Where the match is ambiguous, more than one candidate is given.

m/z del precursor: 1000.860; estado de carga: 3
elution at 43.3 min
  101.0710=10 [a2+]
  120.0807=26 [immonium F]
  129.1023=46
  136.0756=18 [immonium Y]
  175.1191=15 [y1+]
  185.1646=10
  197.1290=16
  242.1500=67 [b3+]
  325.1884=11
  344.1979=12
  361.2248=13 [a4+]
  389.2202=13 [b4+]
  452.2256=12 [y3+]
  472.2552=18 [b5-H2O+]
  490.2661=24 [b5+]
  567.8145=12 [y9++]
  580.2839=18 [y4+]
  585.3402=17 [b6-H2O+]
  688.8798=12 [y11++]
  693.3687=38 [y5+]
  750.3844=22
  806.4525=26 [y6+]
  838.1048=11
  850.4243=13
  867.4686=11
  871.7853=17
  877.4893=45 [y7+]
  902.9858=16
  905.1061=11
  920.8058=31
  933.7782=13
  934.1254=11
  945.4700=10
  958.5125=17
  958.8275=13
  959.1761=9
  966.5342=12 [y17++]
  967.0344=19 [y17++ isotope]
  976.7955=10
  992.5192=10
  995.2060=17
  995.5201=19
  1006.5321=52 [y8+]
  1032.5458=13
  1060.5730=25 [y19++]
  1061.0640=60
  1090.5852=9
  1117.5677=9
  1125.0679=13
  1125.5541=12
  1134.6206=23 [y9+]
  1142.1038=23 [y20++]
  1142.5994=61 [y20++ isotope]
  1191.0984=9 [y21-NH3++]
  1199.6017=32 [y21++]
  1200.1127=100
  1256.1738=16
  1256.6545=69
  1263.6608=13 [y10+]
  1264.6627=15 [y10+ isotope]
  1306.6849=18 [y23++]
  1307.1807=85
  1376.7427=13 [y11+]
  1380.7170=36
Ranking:
1. GALFTIDYGMKAGALDLEKEAILQNYR - secure, 99%
Formula: C135H214N34O41S | Monoisotopic mass: 2999.5426 Da | Protein's organism: Akkermansia muciniphila

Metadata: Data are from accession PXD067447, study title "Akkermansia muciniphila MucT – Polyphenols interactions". The sample originates from Akkermansia muciniphila ATCC BAA-835. The sample: strain: MucT (ATCC BAA-835); material: cells; medium: basal medium; treatment: vehicle control; time: 21 h. The digestion used trypsin. Instrument: Orbitrap Exploris 480, HCD.